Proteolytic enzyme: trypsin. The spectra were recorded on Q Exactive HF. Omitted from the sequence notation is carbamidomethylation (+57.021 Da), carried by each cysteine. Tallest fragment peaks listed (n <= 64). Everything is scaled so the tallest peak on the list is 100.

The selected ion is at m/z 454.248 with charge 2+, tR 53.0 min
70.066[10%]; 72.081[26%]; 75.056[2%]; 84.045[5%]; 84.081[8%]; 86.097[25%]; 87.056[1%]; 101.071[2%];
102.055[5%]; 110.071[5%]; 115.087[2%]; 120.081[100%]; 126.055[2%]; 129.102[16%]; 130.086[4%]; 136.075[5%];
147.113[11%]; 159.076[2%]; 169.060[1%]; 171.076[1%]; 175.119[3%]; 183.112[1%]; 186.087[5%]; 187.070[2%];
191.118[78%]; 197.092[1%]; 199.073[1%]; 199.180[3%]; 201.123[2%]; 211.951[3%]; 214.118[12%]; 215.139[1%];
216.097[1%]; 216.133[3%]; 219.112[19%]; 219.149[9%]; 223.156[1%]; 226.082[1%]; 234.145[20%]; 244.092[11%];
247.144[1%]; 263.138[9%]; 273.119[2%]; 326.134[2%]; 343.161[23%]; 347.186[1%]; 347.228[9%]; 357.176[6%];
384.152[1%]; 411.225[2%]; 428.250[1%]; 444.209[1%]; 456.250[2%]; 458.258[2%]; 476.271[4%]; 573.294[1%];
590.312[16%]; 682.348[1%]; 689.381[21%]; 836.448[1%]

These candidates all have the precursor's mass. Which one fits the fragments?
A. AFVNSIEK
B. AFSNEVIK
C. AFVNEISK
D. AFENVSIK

The peptide is AFVNEISK (C). The number of matched b and y ions is 6 for A, 4 for B, 8 for C and 5 for D.

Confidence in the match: near certain
Assigned peaks: imm(F) = 120.081 | a2 = 191.118 | imm(V) = 72.081 | imm(L/I) = 86.097 | int. VNE = 343.161 | y6 = 689.381 | y2 = 234.145 | b2 = 219.112 | y5 = 590.312 | y1-18 = 129.102 | int. VN = 214.118 | int. NE = 244.092 | y1 = 147.113 | y3 = 347.228 | int. FV-28 = 219.149 | imm(K-17) = 84.081 | int. NEI = 357.176 | imm(E) = 102.055 | imm(E-18) = 84.045 | y1-17 = 130.086 | y4 = 476.271 | y2-18 = 216.133 | y4-18 = 458.258 | int. IS = 201.123 | int. IS-18 = 183.112 | y7 = 836.448 | int. FV = 247.144 | int. NE-18 = 226.082 | int. NE-28 = 216.097 | int. NEIS = 444.209 | imm(N) = 87.056